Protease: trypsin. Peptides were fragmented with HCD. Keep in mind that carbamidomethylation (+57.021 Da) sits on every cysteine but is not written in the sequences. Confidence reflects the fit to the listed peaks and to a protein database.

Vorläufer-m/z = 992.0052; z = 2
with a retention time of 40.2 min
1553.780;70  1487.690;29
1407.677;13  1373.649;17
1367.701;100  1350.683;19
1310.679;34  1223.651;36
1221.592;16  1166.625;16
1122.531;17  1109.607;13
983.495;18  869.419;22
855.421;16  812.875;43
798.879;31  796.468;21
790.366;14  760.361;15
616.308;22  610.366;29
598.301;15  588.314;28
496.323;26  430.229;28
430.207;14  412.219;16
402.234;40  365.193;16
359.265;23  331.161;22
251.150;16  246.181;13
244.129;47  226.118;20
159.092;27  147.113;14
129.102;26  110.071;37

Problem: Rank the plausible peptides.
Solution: KDSVWGSGGGQQSVNHLVK (0.99)

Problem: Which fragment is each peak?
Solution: {"147.113": "y1", "246.181": "y2", "359.265": "y3", "496.323": "y4", "610.366": "y5", "796.468": "y7", "1109.607": "y10", "1166.625": "y11", "1223.651": "y12", "1310.679": "y13", "1367.701": "y14", "1553.780": "y15", "244.129": "b2", "331.161": "b3", "430.229": "b4", "616.308": "b5", "760.361": "b7", "1373.649": "b14", "1487.690": "b15", "812.875": "b16++", "869.419": "b17++", "129.102": "y1-H2O", "1350.683": "y14-NH3", "226.118": "b2-H2O", "412.219": "b4-H2O", "598.301": "b5-H2O", "402.234": "a4", "588.314": "a5", "983.495": "prec-NH3++", "251.150": "internal-HL", "365.193": "internal-NHL", "430.207": "internal-SVWG", "110.071": "imm H", "159.092": "imm W"}